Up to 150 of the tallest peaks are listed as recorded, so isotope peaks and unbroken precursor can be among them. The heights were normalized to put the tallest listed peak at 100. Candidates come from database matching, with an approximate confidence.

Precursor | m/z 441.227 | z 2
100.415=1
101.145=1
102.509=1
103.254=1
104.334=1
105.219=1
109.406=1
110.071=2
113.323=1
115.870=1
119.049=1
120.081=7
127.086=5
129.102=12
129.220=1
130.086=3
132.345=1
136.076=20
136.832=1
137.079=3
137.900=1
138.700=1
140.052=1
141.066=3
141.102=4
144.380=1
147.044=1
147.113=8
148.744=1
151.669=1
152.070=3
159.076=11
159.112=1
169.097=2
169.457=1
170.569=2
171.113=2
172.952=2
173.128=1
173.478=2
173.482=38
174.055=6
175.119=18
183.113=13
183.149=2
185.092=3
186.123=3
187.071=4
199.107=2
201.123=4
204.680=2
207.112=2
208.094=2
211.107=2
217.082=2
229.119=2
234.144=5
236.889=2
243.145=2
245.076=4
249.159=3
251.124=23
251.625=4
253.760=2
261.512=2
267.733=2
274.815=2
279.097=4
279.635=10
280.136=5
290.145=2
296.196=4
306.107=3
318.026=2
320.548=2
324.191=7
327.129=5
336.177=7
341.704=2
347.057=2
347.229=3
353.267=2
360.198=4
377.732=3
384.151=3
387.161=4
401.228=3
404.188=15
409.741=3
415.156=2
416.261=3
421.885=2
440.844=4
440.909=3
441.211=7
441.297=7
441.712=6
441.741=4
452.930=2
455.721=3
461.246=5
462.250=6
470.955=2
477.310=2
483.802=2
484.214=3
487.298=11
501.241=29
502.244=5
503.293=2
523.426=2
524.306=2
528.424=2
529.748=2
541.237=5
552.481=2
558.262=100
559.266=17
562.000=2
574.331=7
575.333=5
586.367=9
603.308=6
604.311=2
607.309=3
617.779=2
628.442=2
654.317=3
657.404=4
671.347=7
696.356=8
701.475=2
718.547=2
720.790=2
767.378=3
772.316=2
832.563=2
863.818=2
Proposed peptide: (pyro)-QVIGPNDR [very strong]
Modifications: cyclisation to pyroglutamate on the N-terminus
Chemical formula: C37H60N12O13
Matched intensity: 43%
Bond coverage: 6 of 7
Taxon: Chlamydomonas reinhardtii
Residues the ladder does not order: Q1-V2
Marked peaks: 171.11 is IG internal, 175.12 is y1+, 183.11 is a2+, 211.11 is b2+, 251.12 is y4++, 251.63 is y4++ isotope, 279.64 is y5++, 280.14 is y5++ isotope, 290.15 is y2+, 296.20 is a3+, 324.19 is b3+, 327.13 is PND internal, 336.18 is y6++, 384.15 is GPND internal, 387.16 is y3-NH3+, 404.19 is y3+, 484.21 is y4-NH3+, 501.24 is y4+, 502.24 is y4+ isotope, 541.24 is y5-NH3+, 558.26 is y5+, 559.27 is y5+ isotope, 654.32 is y6-NH3+, 671.35 is y6+

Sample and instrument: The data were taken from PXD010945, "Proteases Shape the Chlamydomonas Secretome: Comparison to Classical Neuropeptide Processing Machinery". Sample from Chlamydomonas reinhardtii. Sample conditions: material: soluble secretome of mating gametes; extract: SDS-PAGE gel slice, tryptic digest. Cleavage enzyme: trypsin. Acquisition details: instrument Orbitrap Fusion, fragmentation HCD.